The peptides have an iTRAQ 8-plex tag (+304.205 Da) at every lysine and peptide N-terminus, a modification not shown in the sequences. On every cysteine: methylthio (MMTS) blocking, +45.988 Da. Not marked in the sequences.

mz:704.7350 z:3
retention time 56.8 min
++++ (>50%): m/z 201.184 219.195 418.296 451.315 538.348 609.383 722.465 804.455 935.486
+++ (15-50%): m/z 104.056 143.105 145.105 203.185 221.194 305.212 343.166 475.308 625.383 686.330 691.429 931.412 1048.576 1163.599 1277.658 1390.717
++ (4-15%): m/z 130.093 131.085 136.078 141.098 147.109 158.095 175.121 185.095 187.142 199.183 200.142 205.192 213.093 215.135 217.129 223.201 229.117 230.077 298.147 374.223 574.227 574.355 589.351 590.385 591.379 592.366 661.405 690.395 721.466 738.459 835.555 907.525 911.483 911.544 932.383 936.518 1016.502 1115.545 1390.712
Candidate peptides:
1) IGNTGGMLDNILASK (confident)
Modifications: only the fixed ones
Formula: C77[13C]14H158N24[15N]2O28S
Calculated mass: 2111.1870 Da
Matched intensity: 51%
Bonds covered: 11 of 14
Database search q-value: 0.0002
Organism: Homo sapiens
Observed mass: 2111.183 Da
Fragment annotation: 229.117 -> internal LD | 230.077 -> internal DN | 305.212 -> intact tag | 418.296 -> b1 | 451.315 -> y1 | 475.308 -> y6^2+ | 538.348 -> y2 | 589.351 -> b3 | 591.379 -> y3-H2O | 592.366 -> y3-NH3 | 609.383 -> y3 | 722.465 -> y4 | 804.455 -> b6 | 835.555 -> y5 | 935.486 -> b7 | 1048.576 -> b8 | 1163.599 -> b9 | 1277.658 -> b10 | 1390.717 -> b11

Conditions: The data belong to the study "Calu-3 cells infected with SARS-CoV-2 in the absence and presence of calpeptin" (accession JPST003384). The sample under study is from Homo sapiens. Conditions of this sample: strain: Calu-3; material: cells. The proteins had been digested by trypsin. Mass spectrometer used: TripleTOF 5600.